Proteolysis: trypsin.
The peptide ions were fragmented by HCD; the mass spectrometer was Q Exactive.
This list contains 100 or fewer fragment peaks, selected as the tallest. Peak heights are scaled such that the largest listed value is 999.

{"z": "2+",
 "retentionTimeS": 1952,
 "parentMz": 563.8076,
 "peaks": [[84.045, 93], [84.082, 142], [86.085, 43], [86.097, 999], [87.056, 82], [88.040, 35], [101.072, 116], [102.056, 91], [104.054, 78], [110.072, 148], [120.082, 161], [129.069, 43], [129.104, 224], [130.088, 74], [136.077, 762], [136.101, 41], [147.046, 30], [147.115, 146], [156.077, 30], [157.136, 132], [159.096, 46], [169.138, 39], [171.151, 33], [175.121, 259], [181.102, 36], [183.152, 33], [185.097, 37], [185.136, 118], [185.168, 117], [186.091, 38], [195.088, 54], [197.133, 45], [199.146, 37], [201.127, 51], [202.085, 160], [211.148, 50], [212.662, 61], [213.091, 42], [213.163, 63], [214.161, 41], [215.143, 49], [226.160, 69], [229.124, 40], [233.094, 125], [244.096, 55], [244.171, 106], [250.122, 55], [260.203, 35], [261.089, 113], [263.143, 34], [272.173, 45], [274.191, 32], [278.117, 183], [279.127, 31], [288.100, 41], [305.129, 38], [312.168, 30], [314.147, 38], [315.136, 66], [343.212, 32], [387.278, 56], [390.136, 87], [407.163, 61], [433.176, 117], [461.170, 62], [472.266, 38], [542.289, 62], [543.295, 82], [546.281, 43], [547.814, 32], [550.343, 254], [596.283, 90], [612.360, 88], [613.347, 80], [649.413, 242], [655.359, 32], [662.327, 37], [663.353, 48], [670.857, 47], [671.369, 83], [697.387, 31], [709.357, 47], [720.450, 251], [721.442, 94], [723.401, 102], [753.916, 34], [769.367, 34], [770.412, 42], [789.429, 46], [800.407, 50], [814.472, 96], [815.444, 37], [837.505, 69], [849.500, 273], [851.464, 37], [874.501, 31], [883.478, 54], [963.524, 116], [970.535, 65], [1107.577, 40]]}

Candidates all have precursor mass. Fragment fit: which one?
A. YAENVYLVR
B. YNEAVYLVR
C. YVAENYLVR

Candidate B: YNEAVYLVR.

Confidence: secure, 99%
Peak labels: {"immonium E-H2O": 84.05, "immonium L/I": 86.10, "immonium N": 87.06, "immonium E": 102.06, "immonium Y": 136.08, "y1": 175.12, "a2": 250.12, "b2-NH3": 261.09, "y2": 274.19, "b2": 278.12, "int(NEA)": 315.14, "y3": 387.28, "b3-NH3": 390.14, "b3": 407.16, "b4-NH3": 461.17, "y4": 550.34, "y5": 649.41, "y6": 720.45, "y7": 849.50}